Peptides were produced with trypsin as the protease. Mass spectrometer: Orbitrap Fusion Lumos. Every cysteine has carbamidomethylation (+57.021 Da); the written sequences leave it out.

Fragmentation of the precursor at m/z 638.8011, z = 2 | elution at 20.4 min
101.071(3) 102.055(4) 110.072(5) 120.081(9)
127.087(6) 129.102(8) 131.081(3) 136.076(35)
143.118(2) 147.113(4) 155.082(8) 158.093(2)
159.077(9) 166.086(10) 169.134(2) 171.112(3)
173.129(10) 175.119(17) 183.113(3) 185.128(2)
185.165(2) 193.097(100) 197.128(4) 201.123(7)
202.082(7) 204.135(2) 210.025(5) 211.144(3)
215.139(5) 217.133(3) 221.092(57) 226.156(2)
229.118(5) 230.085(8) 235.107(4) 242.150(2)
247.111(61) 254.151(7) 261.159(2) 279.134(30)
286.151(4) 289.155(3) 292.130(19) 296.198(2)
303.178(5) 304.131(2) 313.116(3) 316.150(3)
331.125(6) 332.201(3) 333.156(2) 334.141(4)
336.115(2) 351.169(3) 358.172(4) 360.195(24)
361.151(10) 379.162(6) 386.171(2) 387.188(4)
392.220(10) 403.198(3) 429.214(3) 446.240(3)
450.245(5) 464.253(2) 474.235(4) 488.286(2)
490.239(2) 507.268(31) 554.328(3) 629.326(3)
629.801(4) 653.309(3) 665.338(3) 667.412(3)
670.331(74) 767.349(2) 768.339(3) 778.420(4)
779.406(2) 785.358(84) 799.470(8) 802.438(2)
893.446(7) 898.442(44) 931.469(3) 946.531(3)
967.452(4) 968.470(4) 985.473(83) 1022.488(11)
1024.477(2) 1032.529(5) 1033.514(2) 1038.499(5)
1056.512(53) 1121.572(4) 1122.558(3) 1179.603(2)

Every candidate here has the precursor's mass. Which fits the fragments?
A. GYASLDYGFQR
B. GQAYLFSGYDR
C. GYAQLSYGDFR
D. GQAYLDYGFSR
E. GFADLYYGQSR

The answer is A.

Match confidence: very strong
Ions assigned:
immonium Q	101.071
immonium F	120.081
int AS-CO	131.081
immonium Y	136.076
y1-NH3+	158.093
int AS	159.077
int SL-CO	173.129
y1+	175.119
int SL-H2O	183.113
a2+	193.097
int SL	201.123
b2+	221.092
int LD	229.118
int YA	235.107
y2-NH3+	286.151
b3+	292.130
y2+	303.178
int SLD	316.150
int GFQ	333.156
a4+	351.169
b4-H2O+	361.151
b4+	379.162
int ASLD	387.188
y3+	450.245
b5-H2O+	474.235
y4-NH3+	490.239
y4+	507.268
precursor-H2O++	629.801
y5-NH3+	653.309
y5+	670.331
y6-H2O+	767.349
y6-NH3+	768.339
y6+	785.358
y7+	898.442
y8+	985.473
y9-H2O+	1038.499
y9+	1056.512
Likely interfering peptide: NSEFPTLNKLN/2 at m/z 638.83, with b2+ 202.082, b3+ 331.125, y4+ 488.286, y7+ 799.470, y8+ 946.531